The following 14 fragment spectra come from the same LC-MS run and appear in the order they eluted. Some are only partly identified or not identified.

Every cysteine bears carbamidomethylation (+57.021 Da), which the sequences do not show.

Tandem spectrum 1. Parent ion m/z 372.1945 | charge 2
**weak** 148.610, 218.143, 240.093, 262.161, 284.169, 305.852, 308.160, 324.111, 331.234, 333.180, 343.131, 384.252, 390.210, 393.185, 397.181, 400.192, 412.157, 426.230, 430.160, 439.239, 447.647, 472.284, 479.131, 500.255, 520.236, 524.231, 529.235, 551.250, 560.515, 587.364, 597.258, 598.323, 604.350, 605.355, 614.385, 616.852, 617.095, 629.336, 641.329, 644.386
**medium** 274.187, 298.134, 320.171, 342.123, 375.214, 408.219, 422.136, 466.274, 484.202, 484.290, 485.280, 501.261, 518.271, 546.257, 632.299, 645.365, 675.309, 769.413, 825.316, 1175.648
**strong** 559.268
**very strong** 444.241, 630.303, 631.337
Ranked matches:
- IADPEAK (0.25)
- another sequence or form (0.75)
Fragment assignments: 426.230 is y4-H2O, 444.241 is y4, 559.268 is y5, 630.303 is y6

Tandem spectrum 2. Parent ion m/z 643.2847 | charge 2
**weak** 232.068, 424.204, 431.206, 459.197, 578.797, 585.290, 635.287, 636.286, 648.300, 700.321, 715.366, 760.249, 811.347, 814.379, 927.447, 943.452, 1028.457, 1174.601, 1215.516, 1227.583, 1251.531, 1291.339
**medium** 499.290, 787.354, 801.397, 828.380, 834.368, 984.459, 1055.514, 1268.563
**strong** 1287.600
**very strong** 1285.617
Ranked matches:
- WAGHWGGDNASK (0.80)
- another sequence or form (0.20)
Fragment assignments: 648.300 is y7, 834.368 is y8, 1028.457 is y10

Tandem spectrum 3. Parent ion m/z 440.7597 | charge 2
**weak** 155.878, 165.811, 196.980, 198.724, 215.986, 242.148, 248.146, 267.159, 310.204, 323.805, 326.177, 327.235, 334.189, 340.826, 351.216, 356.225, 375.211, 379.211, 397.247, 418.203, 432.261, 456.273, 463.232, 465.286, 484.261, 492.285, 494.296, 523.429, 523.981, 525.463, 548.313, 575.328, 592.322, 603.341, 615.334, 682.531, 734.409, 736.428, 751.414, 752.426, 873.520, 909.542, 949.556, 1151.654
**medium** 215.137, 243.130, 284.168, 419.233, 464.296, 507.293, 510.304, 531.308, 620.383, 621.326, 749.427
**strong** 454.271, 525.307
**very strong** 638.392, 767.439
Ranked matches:
- LELGVPPR (0.35)
- another sequence or form (0.65)
Fragment assignments: 215.137 is a2, 243.130 is b2, 356.225 is b3, 375.211 is y7-H2O^2+, 432.261 is parent-NH3^2+, 494.296 is b5-H2O, 525.307 is y5, 638.392 is y6, 749.427 is y7-H2O, 767.439 is y7

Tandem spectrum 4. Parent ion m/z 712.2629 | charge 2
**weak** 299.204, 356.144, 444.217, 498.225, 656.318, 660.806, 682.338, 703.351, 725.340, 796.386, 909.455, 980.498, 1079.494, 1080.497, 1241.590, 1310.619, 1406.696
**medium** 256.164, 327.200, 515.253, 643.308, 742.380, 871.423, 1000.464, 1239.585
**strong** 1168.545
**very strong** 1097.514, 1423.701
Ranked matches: not identified
Several fragments fit a peptide of similar m/z: LAAAPEEVQAGPDR (2+), giving 256.164 is b3, 327.200 is b4, 444.217 is y4, 682.338 is b7, 742.380 is y7, 871.423 is y8, 980.498 is b10, 1000.464 is y9

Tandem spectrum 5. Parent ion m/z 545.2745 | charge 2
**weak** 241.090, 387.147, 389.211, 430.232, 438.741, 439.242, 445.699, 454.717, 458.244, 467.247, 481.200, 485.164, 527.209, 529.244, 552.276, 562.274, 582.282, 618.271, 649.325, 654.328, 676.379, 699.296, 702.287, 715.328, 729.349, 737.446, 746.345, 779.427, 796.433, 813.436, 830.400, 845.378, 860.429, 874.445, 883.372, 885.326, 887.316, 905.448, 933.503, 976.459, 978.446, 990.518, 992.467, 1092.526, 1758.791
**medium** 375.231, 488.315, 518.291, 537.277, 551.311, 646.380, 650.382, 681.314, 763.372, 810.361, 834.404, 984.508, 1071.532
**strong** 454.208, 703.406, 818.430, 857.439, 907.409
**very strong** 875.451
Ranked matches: unknown

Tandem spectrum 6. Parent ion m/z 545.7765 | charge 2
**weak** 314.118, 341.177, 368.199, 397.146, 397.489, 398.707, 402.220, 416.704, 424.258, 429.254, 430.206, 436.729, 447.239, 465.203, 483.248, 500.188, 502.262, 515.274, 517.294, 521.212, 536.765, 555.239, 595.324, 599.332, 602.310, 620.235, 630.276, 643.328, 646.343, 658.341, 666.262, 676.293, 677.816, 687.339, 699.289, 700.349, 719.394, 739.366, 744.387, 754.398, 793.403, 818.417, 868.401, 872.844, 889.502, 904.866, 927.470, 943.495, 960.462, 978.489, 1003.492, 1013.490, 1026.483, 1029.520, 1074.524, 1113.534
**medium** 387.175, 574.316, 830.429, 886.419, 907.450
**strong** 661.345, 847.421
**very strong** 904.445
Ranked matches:
- SVGWSGLEQK (0.98)
Theoretical neutral mass: 1089.5455 Da | Organism: Periconia digitata
Fragment assignments: 430.206 is b4, 502.262 is y9^2+, 517.294 is y4, 536.765 is parent-H2O^2+, 574.316 is y5, 643.328 is y6-H2O, 661.345 is y6, 687.339 is b7, 847.421 is y7, 904.445 is y8

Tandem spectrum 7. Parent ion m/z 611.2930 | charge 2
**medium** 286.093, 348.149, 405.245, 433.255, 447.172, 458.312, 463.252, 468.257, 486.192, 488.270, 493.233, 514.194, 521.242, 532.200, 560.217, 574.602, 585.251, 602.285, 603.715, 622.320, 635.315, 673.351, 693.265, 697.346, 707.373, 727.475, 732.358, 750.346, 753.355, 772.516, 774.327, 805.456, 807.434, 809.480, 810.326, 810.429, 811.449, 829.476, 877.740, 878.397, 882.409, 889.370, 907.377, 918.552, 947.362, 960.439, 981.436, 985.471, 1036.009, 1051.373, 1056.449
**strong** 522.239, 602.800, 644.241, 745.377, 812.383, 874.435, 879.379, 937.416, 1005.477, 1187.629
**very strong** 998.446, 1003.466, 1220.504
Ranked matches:
- AFEEDTWVPK (0.45)
- another sequence or form (0.55)
Fragment assignments: 348.149 is b3, 493.233 is y8-H2O^2+, 532.200 is EDTW internal, 602.285 is parent-H2O^2+, 693.265 is b6, 745.377 is y6, 874.435 is y7, 985.471 is y8-H2O, 1003.466 is y8

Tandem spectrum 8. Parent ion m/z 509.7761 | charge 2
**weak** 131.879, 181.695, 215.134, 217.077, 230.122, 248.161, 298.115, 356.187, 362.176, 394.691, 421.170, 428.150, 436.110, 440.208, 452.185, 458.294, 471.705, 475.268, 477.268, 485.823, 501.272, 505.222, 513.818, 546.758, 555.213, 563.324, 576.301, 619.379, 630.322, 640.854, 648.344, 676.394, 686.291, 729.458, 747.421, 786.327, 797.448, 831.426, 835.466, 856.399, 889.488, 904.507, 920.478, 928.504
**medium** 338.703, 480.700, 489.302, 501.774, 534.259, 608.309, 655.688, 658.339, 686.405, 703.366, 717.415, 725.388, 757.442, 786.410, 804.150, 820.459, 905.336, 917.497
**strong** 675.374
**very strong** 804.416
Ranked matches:
- TLEWAGLTK (0.85)
- another sequence or form (0.15)
Theoretical neutral mass: 1017.5495 Da | Organism: Periconia digitata
Fragment assignments: 215.134 is b2, 248.161 is y2, 489.302 is y5, 675.374 is y6, 786.410 is y7-H2O, 804.416 is y7, 917.497 is y8

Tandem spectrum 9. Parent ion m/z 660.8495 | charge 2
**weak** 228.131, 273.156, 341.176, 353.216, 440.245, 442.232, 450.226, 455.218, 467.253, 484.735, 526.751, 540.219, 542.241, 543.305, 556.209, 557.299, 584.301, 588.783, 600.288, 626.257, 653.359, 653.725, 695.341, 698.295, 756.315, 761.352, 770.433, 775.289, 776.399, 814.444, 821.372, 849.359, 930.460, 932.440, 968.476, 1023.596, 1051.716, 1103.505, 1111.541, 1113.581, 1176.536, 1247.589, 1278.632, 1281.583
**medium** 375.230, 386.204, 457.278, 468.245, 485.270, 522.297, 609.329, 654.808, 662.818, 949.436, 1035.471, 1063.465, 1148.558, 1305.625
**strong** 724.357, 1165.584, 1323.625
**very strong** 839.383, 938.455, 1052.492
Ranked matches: not identified

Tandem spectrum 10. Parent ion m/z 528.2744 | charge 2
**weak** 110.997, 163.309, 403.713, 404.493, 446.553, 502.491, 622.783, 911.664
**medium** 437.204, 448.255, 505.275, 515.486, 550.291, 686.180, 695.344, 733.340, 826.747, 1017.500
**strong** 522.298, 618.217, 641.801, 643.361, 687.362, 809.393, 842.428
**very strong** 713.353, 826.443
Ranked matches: not identified

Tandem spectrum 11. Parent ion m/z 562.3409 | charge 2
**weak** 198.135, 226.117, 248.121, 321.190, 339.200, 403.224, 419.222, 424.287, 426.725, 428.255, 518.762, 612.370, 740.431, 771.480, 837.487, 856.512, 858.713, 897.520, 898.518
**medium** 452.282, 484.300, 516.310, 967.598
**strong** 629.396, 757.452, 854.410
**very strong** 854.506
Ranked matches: not identified

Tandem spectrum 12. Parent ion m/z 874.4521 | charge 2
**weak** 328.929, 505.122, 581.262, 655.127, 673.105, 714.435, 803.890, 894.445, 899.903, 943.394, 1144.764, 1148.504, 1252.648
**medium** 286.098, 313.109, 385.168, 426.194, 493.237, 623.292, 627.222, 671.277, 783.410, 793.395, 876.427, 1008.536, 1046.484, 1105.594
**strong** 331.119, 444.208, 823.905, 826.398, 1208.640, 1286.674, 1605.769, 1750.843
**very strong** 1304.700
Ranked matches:
- EGGSIPVTLTFQEELK (0.90)
Theoretical neutral mass: 1746.9040 Da | Organism: Periconia digitata
Fragment assignments: 313.109 is b4-H2O, 331.119 is b4, 426.194 is b5-H2O, 444.208 is b5, 793.395 is y6, 876.427 is y7-H2O, 894.445 is y7, 1286.674 is y11-H2O, 1304.700 is y11

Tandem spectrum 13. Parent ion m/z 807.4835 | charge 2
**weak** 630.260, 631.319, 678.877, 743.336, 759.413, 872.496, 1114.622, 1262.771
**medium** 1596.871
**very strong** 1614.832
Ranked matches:
- LHTPVPTDLVPILAK (0.45)
- another sequence or form (0.55)
Fragment assignments: 1262.771 is y12
Likely also present: EELEELIKPMLDR (2+), giving 630.260 is b5, 631.319 is y5, 759.413 is y6, 1114.622 is y9

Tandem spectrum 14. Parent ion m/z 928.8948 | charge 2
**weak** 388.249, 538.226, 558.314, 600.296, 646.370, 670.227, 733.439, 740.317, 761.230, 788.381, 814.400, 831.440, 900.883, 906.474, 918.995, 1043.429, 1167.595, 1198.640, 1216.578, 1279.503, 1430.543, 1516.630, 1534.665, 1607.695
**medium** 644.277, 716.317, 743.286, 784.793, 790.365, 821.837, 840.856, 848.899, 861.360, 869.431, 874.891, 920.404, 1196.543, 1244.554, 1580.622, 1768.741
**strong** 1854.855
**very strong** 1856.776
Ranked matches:
- LKEGGDVDDWESYLCA (0.80)
- another sequence or form (0.20)
Fragment assignments: 600.296 is b6, 814.400 is b8, 920.404 is parent-NH3^2+, 1043.429 is y8, 1244.554 is b11, 1607.695 is b14

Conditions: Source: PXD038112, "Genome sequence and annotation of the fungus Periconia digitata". The sample derives from Periconia digitata. Experimental condition: strain: Y3 (CNCM I-4278); material: mycelium. Digestion of the proteins employed trypsin. Acquisition instrument: timsTOF Pro.